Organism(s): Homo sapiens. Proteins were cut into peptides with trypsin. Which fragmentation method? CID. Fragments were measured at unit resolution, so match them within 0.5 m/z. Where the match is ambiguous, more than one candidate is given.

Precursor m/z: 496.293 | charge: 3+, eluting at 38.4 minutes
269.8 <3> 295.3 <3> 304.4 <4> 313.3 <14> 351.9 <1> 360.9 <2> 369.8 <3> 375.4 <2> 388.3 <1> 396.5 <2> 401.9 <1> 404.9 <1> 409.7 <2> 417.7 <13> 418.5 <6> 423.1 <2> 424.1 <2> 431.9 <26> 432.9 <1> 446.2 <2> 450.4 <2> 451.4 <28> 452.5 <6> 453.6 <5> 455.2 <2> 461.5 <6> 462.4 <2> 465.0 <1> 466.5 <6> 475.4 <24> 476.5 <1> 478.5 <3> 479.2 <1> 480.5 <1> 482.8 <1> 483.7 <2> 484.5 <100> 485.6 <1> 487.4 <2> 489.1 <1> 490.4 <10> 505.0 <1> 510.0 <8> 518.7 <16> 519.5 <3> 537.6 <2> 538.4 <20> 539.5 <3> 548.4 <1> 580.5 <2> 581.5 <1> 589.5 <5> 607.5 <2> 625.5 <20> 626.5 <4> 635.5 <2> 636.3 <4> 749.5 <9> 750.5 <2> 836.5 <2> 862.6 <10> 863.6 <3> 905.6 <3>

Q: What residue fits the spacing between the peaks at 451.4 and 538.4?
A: The spacing comes out at 87.0. That corresponds to serine (S), residue mass 87.0.

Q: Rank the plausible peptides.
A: AQHLADILSSK[+304.2071]
Confidence in the match: 0.99

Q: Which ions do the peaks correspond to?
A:
- 451.4: y1
- 538.4: y2
- 269.8: y2²⁺
- 625.5: y3
- 313.3: y3²⁺
- 369.8: y4²⁺
- 450.4: b4
- 749.5: b7
- 375.4: b7²⁺
- 862.6: b8
- 431.9: b8²⁺
- 475.4: b9²⁺
- 607.5: y3-H2O
- 490.4: prec-H2O³⁺
- 452.5: y1 isotope
- 539.5: y2 isotope
- 626.5: y3 isotope
- 750.5: b7 isotope
- 863.6: b8 isotope

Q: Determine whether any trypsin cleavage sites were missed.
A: No.

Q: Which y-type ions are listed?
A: y1, y2, y3 and y4.

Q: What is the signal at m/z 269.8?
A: m/z 269.8 corresponds to y2²⁺, i.e. the last 2 residues (SK), charge 2+.

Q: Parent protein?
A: Probable ATP-dependent RNA helicase DDX20 (DDX20, Q9UHI6), residues 322 to 332.